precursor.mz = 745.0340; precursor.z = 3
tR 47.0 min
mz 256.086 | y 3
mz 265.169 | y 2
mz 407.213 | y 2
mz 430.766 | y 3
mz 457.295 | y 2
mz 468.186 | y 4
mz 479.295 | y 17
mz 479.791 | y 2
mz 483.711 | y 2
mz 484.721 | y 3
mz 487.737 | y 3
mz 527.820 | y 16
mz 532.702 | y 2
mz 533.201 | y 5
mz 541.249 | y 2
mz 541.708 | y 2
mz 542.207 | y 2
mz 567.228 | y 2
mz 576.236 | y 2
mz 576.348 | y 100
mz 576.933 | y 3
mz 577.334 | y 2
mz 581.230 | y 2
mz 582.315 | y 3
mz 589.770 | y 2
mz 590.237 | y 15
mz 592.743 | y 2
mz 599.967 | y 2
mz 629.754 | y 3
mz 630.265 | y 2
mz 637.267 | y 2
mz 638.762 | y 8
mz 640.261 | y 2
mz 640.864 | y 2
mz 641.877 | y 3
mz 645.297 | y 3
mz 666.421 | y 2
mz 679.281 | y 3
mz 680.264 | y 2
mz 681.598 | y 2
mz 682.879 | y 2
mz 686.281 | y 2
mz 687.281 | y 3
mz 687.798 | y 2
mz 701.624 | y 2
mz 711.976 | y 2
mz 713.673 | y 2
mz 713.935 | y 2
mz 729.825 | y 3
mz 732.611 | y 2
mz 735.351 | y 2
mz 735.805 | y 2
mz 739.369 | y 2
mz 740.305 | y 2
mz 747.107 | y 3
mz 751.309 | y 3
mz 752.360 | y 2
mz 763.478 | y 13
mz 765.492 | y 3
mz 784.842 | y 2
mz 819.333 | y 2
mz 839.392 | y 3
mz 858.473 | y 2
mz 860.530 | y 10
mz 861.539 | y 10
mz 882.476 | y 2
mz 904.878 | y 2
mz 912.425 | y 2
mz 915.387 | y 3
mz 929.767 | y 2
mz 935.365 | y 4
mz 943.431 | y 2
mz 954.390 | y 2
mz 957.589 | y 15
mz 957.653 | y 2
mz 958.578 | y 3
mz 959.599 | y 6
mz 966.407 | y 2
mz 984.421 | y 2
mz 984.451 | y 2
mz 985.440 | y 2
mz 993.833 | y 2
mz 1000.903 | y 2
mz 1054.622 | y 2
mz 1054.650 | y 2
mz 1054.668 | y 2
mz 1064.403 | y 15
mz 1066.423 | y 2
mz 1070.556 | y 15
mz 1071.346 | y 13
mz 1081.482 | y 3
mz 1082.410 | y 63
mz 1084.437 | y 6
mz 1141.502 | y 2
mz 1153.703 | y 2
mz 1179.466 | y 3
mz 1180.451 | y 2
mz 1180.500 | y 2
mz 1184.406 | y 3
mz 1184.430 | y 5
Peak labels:
430.77  y8++
468.19  b9-H2O++
479.30  y9++
527.82  y10++
532.70  b10-H2O++
533.20  b10-NH3++
541.25  b11-H3PO4++
541.71  b10++
542.21  b10++ M+1
576.35  y11++
581.23  b11-H2O++
589.77  b12-H3PO4++
590.24  b11++
629.75  b12-H2O++
638.76  b12++
640.86  y12++
666.42  y6
680.26  b6
687.28  b13++
735.35  b15-H3PO4++
735.81  b14++
739.37  p-NH3+++
763.48  y7
860.53  y8
861.54  y8 M+1
935.37  b9-H2O
957.59  y9
984.45  b10-H3PO4
1054.65  y10
1064.40  b10-H2O
1081.48  b11-H3PO4
1082.41  b10
1179.47  b11
Top candidate: RGS(+79.97)LGEEGSEPPPPPPLPLAR
Assignment confidence: 80%
Runners-up: RGSLGEEGS(+79.97)EPPPPPPLPLAR (10%)
Localization is not certain.
Source protein: Nuclear factor of activated T-cells, cytoplasmic 4 (NFATC4, Q14934); Position in protein: 287-307; Species: Homo sapiens; Precursor neutral mass: 2232.080 Da

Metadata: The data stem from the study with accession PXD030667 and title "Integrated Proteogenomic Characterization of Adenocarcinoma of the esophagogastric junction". Species sampled: Homo sapiens. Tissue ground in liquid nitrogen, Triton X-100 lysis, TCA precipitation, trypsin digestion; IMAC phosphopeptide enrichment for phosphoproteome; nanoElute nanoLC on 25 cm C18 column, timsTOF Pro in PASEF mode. Digestion: trypsin.